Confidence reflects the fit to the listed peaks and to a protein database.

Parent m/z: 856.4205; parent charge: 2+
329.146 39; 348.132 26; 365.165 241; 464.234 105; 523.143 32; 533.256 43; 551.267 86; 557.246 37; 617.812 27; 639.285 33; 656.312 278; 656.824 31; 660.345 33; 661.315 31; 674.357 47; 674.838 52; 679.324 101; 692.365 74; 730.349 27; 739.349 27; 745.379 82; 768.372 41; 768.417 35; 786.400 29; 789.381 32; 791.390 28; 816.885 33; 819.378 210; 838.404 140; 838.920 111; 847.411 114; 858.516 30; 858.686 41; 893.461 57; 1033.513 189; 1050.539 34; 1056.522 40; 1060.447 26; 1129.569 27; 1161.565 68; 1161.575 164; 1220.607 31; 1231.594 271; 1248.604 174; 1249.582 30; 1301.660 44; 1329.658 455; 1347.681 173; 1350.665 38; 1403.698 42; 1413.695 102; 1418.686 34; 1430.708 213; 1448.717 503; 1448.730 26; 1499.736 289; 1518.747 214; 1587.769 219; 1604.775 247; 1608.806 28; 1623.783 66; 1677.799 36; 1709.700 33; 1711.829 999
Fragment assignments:
365.165,y4
464.234,y5 +V
551.267,y6 +S
679.324,y7 +Q
893.461,y8 +K[hydroxyisobutyryl]
1056.522,y9 +Y
557.246,b5
656.312,b6 +V
819.378,b7 +Y
1033.513,b8 +K[hydroxyisobutyryl]
1161.565,b9 +Q
1248.604,b10 +S
1347.681,b11 +V
1448.717,b12 +T
768.372,b13 2+ +S
533.256,y6-H2O
661.315,y7-H2O
639.285,b6-NH3
1231.594,b10-NH3
1329.658,b11-H2O
1430.708,b12-H2O
1518.747,b13-NH3
1604.775,b14-H2O
1220.607,a10
847.411,parent-H2O 2+
1711.829,parent
Suggested sequence: NAYHAVYK[hydroxyisobutyryl]QSVTSSA
Posterior probability: 0.90
Modifications: hydroxyisobutyrylation on K8
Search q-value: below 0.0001
Protein match: Nck-associated protein 1 (Nckap1, P28660)

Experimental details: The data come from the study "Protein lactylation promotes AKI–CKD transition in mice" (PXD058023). The sample material stems from Mus musculus. Sample conditions: material: kidney. For digestion, trypsin was used. The instrument in this experiment was timsTOF Pro. These are deconvoluted peaks, so an ion of higher charge, the precursor included, can appear at its 1+ m/z.